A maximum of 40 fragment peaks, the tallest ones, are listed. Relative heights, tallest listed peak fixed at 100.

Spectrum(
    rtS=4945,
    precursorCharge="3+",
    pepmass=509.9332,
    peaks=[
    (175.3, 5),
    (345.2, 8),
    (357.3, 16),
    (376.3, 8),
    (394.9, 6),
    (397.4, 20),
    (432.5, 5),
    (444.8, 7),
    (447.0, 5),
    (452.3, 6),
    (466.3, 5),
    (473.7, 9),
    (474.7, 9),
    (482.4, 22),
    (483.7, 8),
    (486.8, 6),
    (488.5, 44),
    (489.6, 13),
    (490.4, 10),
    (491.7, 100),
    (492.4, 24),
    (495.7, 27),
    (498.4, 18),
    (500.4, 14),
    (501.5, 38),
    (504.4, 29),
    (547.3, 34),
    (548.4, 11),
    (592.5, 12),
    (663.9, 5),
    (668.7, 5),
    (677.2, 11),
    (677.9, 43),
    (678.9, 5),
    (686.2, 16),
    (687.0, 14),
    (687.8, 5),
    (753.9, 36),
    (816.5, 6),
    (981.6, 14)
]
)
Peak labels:
175.3  y1
981.6  y8
491.7  y8^2
592.5  y10^2
345.2  b1
432.5  b2
547.3  b3
677.2  b10^2
500.4  y4-NH3
482.4  y8-H2O^2
504.4  parent-H2O^3
548.4  b3 iso1
Top candidate: [TMT6plex]-DSDSILETLQR plus a sodium ion in place of a proton (+21.982 Da), site not determined
Posterior probability: 75%
Measured neutral mass: 1526.778 Da

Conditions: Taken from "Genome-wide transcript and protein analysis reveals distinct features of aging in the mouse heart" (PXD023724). The specimen is from Mus musculus. Recorded for this sample: strain: Diversity Outbred; material: heart; mixed in run: 10 mice of ages 6, 12 and 18 months, both sexes. Digestion enzyme: trypsin. Data were collected with CID fragmentation on Orbitrap Fusion. Fragments were measured at unit resolution, so match them within 0.5 m/z.